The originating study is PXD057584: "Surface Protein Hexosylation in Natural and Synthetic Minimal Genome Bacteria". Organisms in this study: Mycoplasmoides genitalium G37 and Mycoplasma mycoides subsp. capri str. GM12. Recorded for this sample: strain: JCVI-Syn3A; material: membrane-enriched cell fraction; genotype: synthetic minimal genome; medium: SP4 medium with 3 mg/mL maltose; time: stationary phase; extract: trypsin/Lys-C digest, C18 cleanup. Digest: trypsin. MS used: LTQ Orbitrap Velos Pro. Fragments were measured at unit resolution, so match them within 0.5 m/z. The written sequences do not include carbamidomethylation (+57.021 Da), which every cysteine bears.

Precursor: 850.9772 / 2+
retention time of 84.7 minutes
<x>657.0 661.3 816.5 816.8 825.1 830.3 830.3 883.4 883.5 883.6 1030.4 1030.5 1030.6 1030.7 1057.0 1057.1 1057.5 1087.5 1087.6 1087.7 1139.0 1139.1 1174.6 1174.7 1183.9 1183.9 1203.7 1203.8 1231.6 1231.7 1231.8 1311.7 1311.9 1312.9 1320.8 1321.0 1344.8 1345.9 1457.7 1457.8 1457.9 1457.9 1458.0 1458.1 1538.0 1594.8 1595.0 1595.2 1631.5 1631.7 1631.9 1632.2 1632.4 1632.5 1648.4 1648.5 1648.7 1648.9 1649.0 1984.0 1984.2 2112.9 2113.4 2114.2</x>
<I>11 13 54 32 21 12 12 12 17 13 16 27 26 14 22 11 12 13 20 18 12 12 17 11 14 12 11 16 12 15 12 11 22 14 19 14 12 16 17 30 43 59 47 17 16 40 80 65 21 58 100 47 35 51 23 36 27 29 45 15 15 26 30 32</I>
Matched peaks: y11 at 1183.9; y12 at 1311.9; y14 at 1538.0; b12 at 1344.8; b13 at 1457.9; y12 M+1 at 1312.9
Top hit: YPEKDILGIDTVIPK
Confidence: probable
Theoretical neutral mass: 1699.9396 Da; Error: +0.1 ppm; Bond coverage: 5 of 14; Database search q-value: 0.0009; Protein match: Metallo-beta-lactamase superfamily protein (TS59_0332, A0AAE2EJF7); Observed mass: 1699.940 Da; Order not shown by the fragments: P2-E3, D5-V12, P14-K15